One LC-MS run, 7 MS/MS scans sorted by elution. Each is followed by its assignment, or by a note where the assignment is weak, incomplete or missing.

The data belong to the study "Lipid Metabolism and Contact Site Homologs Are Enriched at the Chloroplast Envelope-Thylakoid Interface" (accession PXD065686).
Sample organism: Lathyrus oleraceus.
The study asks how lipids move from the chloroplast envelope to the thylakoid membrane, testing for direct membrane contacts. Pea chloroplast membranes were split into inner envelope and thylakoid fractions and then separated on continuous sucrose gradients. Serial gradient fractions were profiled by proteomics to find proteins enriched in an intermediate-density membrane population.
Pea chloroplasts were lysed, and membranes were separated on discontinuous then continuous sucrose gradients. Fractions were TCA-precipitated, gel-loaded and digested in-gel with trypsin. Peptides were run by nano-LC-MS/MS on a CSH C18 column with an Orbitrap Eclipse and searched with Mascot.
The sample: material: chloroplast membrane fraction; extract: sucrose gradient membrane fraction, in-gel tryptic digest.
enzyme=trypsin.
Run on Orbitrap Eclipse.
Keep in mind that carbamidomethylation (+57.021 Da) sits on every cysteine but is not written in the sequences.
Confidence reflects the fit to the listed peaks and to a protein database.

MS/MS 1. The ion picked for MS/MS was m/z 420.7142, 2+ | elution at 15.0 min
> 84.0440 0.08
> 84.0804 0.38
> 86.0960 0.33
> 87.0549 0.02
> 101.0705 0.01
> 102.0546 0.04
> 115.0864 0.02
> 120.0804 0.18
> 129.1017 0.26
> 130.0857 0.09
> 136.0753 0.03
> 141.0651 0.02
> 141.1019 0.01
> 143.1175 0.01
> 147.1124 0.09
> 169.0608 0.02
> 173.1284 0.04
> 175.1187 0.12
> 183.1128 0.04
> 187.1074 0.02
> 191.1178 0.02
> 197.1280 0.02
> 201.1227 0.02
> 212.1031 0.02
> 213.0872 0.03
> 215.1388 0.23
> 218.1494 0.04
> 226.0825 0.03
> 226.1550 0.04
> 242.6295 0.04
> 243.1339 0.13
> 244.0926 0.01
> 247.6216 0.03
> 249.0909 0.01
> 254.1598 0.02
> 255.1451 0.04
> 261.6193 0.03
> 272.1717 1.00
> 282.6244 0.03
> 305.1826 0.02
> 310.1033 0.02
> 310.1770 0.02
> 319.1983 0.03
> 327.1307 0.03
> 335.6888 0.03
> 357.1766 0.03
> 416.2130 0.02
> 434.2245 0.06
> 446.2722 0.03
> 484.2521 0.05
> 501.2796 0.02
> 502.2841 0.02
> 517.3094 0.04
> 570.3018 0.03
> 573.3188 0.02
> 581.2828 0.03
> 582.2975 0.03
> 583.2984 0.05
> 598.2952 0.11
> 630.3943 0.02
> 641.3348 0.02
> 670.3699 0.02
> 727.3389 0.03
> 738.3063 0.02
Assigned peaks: 175.1187 -> y1; 272.1717 -> y2; 484.2521 -> y4; 242.6295 -> y4^2; 598.2952 -> y5; 727.3389 -> y6; 243.1339 -> b2; 357.1766 -> b3; 254.1598 -> y2-H2O; 255.1451 -> y2-NH3; 215.1388 -> a2; 212.1031 -> NP internal; 213.0872 -> PD internal; 226.0825 -> EN-H2O internal; 244.0926 -> EN internal; 327.1307 -> NPD internal; 84.0440 -> Imm-E-H2O; 86.0960 -> Imm-L/I; 87.0549 -> Imm-N; 102.0546 -> Imm-E
Proposed peptides: {"LENPDPR": "probable"}

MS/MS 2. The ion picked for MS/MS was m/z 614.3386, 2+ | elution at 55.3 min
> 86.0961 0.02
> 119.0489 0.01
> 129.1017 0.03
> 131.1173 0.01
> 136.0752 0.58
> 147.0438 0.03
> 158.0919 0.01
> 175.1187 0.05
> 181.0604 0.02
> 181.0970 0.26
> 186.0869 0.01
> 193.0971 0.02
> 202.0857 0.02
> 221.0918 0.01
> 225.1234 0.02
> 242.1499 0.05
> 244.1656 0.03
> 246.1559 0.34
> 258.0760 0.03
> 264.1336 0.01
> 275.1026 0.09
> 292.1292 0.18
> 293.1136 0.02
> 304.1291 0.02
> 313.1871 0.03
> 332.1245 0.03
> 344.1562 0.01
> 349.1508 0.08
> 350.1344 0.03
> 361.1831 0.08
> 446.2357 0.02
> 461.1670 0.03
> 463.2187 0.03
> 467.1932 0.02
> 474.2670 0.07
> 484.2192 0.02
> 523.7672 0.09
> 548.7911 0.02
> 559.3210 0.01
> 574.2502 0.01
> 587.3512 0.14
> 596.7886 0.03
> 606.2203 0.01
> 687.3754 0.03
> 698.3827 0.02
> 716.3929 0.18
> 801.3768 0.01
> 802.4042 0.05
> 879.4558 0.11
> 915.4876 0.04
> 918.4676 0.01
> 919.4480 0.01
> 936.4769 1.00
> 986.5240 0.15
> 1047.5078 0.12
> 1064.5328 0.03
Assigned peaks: 175.1187 -> y1; 446.2357 -> y4; 559.3210 -> y5; 687.3754 -> y6; 802.4042 -> y7; 915.4876 -> y8; 986.5240 -> y9; 242.1499 -> b2; 313.1871 -> b3; 158.0919 -> y1-NH3; 548.7911 -> y10-H2O^2; 225.1234 -> b2-NH3; 86.0961 -> Imm-L/I
Proposed peptides: {"IQAIDQLGVDR": "uncertain", "IQALDQLGVDR": "uncertain"}
Leucine and isoleucine cannot be told apart here.

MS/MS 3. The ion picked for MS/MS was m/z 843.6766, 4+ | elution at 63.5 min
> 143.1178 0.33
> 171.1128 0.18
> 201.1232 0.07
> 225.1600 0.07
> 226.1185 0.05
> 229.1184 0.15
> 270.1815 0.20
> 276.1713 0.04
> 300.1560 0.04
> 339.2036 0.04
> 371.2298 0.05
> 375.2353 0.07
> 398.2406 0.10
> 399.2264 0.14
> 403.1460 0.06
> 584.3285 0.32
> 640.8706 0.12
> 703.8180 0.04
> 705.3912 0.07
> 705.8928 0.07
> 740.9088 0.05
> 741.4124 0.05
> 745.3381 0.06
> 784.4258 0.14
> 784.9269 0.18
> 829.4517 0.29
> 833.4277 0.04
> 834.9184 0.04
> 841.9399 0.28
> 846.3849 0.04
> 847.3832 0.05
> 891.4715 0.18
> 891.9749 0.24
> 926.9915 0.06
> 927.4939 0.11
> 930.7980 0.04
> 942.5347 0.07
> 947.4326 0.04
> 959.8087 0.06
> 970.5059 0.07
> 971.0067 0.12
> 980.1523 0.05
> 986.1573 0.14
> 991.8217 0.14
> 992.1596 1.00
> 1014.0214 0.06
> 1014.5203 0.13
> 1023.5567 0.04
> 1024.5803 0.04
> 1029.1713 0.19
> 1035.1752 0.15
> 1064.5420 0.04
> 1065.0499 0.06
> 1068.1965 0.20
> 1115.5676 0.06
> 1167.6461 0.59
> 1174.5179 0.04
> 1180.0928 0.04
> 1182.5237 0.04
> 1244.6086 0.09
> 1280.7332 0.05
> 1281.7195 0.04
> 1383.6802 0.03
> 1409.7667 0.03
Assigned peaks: 375.2353 -> y3; 829.4517 -> y7; 942.5347 -> y8; 1167.6461 -> y10; 584.3285 -> y10^2; 1280.7332 -> y11; 640.8706 -> y11^2; 1409.7667 -> y12; 705.3912 -> y12^2; 740.9088 -> y13^2; 784.4258 -> y14^2; 841.9399 -> y15^2; 891.4715 -> y16^2; 926.9915 -> y17^2; 970.5059 -> y18^2; 1014.0214 -> y19^2; 1064.5420 -> y20^2; 991.8217 -> y28^3; 171.1128 -> b2; 270.1815 -> b3; 399.2264 -> b4; 1014.5203 -> b10; 1244.6086 -> b12; 833.4277 -> y15-NH3^2; 143.1178 -> a2; 371.2298 -> a4; 201.1232 -> IS internal; 226.1185 -> PQ internal; 229.1184 -> VE internal; 339.2036 -> LPQ internal; 403.1460 -> DSAE internal; 705.8928 -> y12^2 13C; 741.4124 -> y13^2 13C; 784.9269 -> y14^2 13C; 891.9749 -> y16^2 13C; 927.4939 -> y17^2 13C; 971.0067 -> y18^2 13C; 1065.0499 -> y20^2 13C
Proposed peptides: {"AVVEPSSSKEETTSSAVDSAELPQLPNKDISR": "secure"}

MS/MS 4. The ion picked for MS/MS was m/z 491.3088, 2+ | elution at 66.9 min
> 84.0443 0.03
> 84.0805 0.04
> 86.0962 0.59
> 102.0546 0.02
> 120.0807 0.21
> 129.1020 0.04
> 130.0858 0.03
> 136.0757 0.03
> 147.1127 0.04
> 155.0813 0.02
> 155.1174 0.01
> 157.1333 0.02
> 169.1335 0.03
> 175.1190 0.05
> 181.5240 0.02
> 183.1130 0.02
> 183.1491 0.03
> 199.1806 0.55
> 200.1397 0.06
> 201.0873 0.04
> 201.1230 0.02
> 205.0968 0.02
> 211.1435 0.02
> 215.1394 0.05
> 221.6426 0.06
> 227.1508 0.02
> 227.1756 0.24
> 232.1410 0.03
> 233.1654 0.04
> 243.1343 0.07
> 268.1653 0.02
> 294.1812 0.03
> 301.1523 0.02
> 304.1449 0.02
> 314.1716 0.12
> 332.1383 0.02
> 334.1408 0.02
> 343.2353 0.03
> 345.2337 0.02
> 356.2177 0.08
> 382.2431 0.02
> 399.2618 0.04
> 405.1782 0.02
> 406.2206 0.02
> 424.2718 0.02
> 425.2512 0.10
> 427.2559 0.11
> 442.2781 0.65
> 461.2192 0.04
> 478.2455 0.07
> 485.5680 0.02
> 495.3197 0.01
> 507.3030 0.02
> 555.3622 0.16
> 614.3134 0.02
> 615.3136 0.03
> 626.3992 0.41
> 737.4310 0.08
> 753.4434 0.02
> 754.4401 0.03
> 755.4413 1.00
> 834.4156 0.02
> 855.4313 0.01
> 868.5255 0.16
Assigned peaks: 175.1190 -> y1; 232.1410 -> y2; 442.2781 -> y4; 221.6426 -> y4^2; 555.3622 -> y5; 626.3992 -> y6; 755.4413 -> y7; 868.5255 -> y8; 227.1756 -> b2; 356.2177 -> b3; 427.2559 -> b4; 425.2512 -> y4-NH3; 737.4310 -> y7-H2O; 199.1806 -> a2; 399.2618 -> a4; 183.1491 -> IP-CO internal; 201.0873 -> EA internal; 211.1435 -> IP internal; 215.1394 -> LE-CO internal; 243.1343 -> LE internal; 268.1653 -> PLG internal; 314.1716 -> LEA internal; 84.0443 -> Imm-E-H2O; 86.0962 -> Imm-L/I; 102.0546 -> Imm-E
Proposed peptides: {"ILEAIPLGR": "secure"}

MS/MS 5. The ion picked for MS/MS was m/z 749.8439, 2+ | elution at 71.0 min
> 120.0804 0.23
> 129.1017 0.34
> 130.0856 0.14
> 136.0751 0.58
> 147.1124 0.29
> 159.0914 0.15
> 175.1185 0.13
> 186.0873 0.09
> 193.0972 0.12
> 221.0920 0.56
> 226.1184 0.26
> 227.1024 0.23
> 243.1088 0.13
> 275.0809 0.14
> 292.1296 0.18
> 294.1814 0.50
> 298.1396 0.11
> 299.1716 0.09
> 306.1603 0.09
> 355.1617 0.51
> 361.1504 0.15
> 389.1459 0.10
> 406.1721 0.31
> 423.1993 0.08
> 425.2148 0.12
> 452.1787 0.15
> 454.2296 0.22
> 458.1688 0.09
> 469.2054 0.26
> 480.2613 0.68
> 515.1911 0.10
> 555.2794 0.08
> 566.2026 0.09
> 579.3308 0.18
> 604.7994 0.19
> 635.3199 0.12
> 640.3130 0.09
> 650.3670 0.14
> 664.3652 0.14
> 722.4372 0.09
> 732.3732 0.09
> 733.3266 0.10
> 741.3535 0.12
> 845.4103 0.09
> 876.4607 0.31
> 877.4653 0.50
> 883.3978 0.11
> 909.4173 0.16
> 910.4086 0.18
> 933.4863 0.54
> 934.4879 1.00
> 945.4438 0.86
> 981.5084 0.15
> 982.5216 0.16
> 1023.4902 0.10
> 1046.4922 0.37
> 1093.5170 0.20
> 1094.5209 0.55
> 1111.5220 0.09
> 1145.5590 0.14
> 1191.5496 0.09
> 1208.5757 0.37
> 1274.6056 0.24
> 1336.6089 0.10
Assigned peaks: 147.1124 -> y1; 294.1814 -> y2; 480.2613 -> y3; 579.3308 -> y4; 650.3670 -> y5; 876.4607 -> y7; 933.4863 -> y8; 1093.5170 -> y9; 221.0920 -> b2; 292.1296 -> b3; 406.1721 -> b4; 566.2026 -> b5; 129.1017 -> y1-H2O; 130.0856 -> y1-NH3; 389.1459 -> b4-NH3; 193.0972 -> a2; 243.1088 -> GAN internal; 298.1396 -> PEA internal; 355.1617 -> GPEA internal; 120.0804 -> Imm-F; 136.0751 -> Imm-Y; 159.0914 -> Imm-W
Proposed peptides: {"YGANCGPEAVWFK": "secure"}

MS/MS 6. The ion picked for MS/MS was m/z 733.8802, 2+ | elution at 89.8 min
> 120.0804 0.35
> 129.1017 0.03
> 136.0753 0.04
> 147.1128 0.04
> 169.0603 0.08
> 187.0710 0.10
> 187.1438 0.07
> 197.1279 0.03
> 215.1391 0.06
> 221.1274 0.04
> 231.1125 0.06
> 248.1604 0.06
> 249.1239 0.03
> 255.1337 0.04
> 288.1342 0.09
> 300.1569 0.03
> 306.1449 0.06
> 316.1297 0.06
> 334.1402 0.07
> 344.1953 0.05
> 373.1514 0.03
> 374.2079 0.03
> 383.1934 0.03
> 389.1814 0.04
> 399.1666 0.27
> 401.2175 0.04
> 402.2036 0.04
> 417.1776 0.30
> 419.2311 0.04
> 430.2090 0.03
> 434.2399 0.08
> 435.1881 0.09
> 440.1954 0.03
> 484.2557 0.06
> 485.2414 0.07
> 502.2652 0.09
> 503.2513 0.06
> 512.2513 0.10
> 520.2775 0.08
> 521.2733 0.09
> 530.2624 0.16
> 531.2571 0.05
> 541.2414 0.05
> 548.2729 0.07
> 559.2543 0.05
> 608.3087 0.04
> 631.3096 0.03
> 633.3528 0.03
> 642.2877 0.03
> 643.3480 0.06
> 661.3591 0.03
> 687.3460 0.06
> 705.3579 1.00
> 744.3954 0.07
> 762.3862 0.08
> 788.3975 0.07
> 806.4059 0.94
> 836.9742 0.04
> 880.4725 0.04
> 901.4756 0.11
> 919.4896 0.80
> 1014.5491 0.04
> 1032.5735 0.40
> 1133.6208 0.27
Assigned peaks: 147.1128 -> y1; 248.1604 -> y2; 434.2399 -> y3; 521.2733 -> y4; 608.3087 -> y5; 705.3579 -> y6; 806.4059 -> y7; 919.4896 -> y8; 1032.5735 -> y9; 1133.6208 -> y10; 187.0710 -> b2; 334.1402 -> b3; 435.1881 -> b4; 548.2729 -> b5; 661.3591 -> b6; 129.1017 -> y1-H2O; 687.3460 -> y6-H2O; 788.3975 -> y7-H2O; 901.4756 -> y8-H2O; 169.0603 -> b2-H2O; 316.1297 -> b3-H2O; 417.1776 -> b4-H2O; 530.2624 -> b5-H2O; 643.3480 -> b6-H2O; 744.3954 -> b7-H2O; 306.1449 -> a3; 520.2775 -> a5; 187.1438 -> TL-CO internal; 197.1279 -> TL-H2O internal; 215.1391 -> TL internal; 221.1274 -> FT-CO internal; 231.1125 -> FT-H2O internal; 249.1239 -> FT internal; 288.1342 -> WT internal; 419.2311 -> GFTL internal; 559.2543 -> PSSWT internal; 120.0804 -> Imm-F
Proposed peptides: {"EGFTLLTPSSWTK": "secure"}

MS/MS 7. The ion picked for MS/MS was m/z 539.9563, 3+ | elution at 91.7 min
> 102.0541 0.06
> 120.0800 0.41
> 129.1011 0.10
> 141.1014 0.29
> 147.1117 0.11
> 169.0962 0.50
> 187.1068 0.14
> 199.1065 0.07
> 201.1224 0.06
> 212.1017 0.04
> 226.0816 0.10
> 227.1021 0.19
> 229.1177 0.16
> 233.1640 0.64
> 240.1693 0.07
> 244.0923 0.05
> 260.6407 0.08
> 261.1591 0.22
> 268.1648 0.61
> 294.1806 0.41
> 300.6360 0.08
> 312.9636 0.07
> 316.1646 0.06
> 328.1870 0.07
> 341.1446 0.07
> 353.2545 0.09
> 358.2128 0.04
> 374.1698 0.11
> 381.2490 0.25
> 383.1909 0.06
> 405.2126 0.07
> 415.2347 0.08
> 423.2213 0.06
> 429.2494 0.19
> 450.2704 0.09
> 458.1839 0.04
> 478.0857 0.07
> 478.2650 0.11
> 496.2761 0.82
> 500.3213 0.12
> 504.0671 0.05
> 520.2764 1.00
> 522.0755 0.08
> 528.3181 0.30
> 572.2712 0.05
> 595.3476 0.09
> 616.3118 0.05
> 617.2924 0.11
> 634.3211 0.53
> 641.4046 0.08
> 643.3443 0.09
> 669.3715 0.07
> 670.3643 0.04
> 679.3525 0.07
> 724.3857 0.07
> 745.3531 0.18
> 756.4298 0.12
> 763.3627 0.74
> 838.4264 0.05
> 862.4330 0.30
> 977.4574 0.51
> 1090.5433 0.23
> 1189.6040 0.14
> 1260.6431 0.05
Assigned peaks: 147.1117 -> y1; 294.1806 -> y2; 423.2213 -> y3; 520.2764 -> y4; 260.6407 -> y4^2; 634.3211 -> y5; 763.3627 -> y6; 862.4330 -> y7; 977.4574 -> y8; 1090.5433 -> y9; 1189.6040 -> y10; 1260.6431 -> y11; 679.3525 -> y12^2; 261.1591 -> b2; 358.2128 -> b3; 429.2494 -> b4; 528.3181 -> b5; 641.4046 -> b6; 756.4298 -> b7; 129.1011 -> y1-H2O; 405.2126 -> y3-H2O; 616.3118 -> y5-H2O; 617.2924 -> y5-NH3; 745.3531 -> y6-H2O; 233.1640 -> a2; 500.3213 -> a5; 141.1014 -> PA-CO internal; 169.0962 -> PA internal; 199.1065 -> PE-CO internal; 201.1224 -> LD-CO internal; 212.1017 -> NP internal; 226.0816 -> EN-H2O internal; 227.1021 -> PE internal; 229.1177 -> LD internal; 244.0923 -> EN internal; 268.1648 -> PAV internal; 316.1646 -> FPA internal; 328.1870 -> VLD internal; 341.1446 -> ENP internal; 374.1698 -> PEF internal; 381.2490 -> PAVL internal; 415.2347 -> FPAV internal; 496.2761 -> PAVLD internal; 595.3476 -> PAVLDV internal; 102.0541 -> Imm-E; 120.0800 -> Imm-F
Proposed peptides: {"IFPAVLDVENPEFK": "secure"}